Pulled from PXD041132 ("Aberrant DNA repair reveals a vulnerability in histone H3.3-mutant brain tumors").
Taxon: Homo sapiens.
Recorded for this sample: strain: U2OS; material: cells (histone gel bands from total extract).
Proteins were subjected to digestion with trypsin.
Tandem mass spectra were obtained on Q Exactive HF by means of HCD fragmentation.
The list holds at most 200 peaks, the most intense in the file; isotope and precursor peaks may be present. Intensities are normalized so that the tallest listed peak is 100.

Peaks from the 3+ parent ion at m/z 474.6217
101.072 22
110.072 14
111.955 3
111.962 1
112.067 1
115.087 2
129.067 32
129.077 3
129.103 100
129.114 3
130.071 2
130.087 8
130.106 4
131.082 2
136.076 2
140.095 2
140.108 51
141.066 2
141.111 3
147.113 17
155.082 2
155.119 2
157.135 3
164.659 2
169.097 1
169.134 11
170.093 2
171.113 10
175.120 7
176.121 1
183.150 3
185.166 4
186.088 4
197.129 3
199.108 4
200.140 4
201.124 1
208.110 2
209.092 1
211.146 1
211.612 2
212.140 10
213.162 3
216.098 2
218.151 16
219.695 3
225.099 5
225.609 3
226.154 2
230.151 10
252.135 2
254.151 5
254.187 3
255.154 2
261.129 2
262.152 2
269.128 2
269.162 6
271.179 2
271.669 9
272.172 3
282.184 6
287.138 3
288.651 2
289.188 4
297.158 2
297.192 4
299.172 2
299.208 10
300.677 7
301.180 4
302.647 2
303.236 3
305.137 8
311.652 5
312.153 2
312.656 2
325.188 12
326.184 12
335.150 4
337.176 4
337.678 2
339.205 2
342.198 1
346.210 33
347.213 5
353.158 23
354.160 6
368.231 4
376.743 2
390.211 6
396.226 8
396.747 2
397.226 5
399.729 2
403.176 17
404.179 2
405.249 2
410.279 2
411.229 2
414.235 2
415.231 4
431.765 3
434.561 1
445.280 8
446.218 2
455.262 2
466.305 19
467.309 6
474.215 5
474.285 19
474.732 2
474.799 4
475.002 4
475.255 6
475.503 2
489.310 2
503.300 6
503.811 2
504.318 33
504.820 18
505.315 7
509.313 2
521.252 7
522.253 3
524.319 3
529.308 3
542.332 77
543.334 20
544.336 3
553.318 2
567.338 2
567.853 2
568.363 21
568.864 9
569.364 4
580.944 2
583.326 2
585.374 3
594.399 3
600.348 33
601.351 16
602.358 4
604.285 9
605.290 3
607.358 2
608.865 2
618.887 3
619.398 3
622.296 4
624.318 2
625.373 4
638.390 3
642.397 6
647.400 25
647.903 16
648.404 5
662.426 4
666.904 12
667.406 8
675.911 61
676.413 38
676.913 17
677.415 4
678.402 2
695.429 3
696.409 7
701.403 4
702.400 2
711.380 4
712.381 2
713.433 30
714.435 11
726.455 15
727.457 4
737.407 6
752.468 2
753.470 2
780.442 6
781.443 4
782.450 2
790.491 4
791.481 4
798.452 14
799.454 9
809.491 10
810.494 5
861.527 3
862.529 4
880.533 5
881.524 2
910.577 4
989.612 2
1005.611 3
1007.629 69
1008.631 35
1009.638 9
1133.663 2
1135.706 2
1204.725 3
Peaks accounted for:
ion	m/z
y1	147.113
y2	218.151
y3	289.188
y4	346.210
y5	445.280
y6	542.332
y6^2	271.669
y7	726.455
y8	910.577
y9	1007.629
y9^2	504.318
y10^2	568.363
y11^2	618.887
y12^2	647.400
y13^2	675.911
b2	129.067
b3	186.088
b4	287.138
b5	415.231
b7	696.409
b8	880.533
b11	1133.663
b11^2	567.338
y1-H2O	129.103
y1-NH3	130.087
y2-H2O	200.140
y2-NH3	201.124
y3-H2O	271.179
y12-H2O^2	638.390
y13-H2O^2	666.904
b4-H2O	269.128
b7-H2O	678.402
b8-H2O^2	431.765
a2	101.072
int(PV-CO)	169.134
int(PV)	197.129
int(TK-H2O)	212.140
int(GGT)	216.098
int(KP)	226.154
int(TK)	230.151
int(PVG)	254.151
int(PK[Propionyl]-CO)	254.187
int(PK[Propionyl])	282.184
int(VGAA)	299.172
int(PVGA)	325.188
int(PVGAA)	396.226
int(KPK[Propionyl])	410.279
int(PK[Propionyl]K[Propionyl])	466.305
int(KPK[Propionyl]K[Propionyl])	594.399
int(PK[Propionyl]K[Propionyl]PV)	662.426
int(PVG) M+1	255.154
y6^2 M+1	272.172
y4 M+1	347.213
int(PK[Propionyl]K[Propionyl]) M+1	467.309
y9^2 M+1	504.820
y6 M+1	543.334
y6 M+2	544.336
y10^2 M+1	568.864
y10^2 M+2	569.364
y12^2 M+1	647.903
y12^2 M+2	648.404
y13-H2O^2 M+1	667.406
y13^2 M+1	676.413
y13^2 M+2	676.913
y13^2 M+3	677.415
y7 M+1	727.457
y9 M+1	1008.631
y9 M+2	1009.638
Candidates:
* AGGTKPK[Propionyl]K[Propionyl]PVGAAK: 90%
PTMs: propionylation on K7 and propionylation on K8 | Elemental formula: C64H112N18O18 | Theoretical neutral mass: 1420.8402 Da | Matched intensity: 59% | Cleavages seen: 13 of 13 | Observed mass: 1420.843 Da